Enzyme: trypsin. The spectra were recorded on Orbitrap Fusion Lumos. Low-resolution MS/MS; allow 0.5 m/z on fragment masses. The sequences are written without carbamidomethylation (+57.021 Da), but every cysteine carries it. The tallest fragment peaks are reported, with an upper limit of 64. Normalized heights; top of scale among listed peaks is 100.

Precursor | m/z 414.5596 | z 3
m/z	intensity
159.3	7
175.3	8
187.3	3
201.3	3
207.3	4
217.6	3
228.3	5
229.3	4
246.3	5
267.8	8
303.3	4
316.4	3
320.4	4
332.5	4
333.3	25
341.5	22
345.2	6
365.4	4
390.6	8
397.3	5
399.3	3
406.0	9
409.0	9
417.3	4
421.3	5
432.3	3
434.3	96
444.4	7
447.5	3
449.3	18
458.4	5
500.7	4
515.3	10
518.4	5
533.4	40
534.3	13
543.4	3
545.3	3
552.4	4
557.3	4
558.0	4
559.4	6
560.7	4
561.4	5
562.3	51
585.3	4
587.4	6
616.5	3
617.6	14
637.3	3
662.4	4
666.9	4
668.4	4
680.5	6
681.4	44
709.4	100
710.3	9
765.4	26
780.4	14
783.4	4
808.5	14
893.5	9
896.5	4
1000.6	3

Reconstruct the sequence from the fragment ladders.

The precursor ion (m/z 414.5596, charge 3+) has a neutral mass of 1240.657 Da.

Beginning at water plus a proton (19.018), read the y ions from the C-terminus:
y2 246.3: +227.3 = a gap consistent with A + R, or K/Q + V, or L/I + N
y3 333.3: +87.0 = S
y4 434.3: +101.0 = T
y5 533.4: +99.1 = V
y6 680.5: +147.1 = F
Final y -> MH+: 561.2 = unidentified residues

b ladder, read from the N-terminal end, beginning with a proton (1.007):
b2 320.4: +319.4 = a gap consistent with R + Y
b3 449.3: +128.9 = E
b4 562.3: +113.0 = L/I
b5 709.4: +147.1 = F
b6 808.5: +99.1 = V

What the steps support is <319.4>ELFVTS<227.3>; they leave the rest open. Read L as L or I.

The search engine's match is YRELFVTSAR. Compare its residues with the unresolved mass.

Gap 319.4 -> YR (319.164)
Gap 227.3 -> AR (227.138)
Calculated mass 1240.656 Da; observed 1240.657 Da.

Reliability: 99%
Ions assigned: 709.4 = b5 | 434.3 = y4 | 562.3 = b4 | 533.4 = y5 | 333.3 = y3 | 449.3 = b3 | 780.4 = a6 | 808.5 = b6 | 515.3 = y5-18 | 710.3 = b5 isotope | 680.5 = y6 | 421.3 = a3 | 246.3 = y2 | 397.3 = y7^2+ | 417.3 = y4-17 | 662.4 = y6-18 | 320.4 = b2 | 432.3 = b3-17 | 217.6 = y4^2+ | 545.3 = b4-17